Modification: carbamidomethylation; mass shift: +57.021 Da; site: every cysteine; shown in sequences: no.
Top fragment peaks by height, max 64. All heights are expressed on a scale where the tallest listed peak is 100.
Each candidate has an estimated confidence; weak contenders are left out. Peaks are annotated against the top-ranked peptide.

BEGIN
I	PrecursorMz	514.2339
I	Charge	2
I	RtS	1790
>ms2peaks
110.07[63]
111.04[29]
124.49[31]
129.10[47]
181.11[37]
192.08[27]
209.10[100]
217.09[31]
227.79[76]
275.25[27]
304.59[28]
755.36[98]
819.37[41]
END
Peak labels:
110.07: H immonium
181.11: a(2)
209.10: b(2)
755.36: y(7)-CH4SO
819.37: y(7)
ID: AHPAM[Oxidation]EAER 60%
Observed mass: 1026.453 Da

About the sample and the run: Sample from Mus musculus. Enzyme: trypsin. Instrument: Orbitrap Exploris 480; fragmentation: HCD.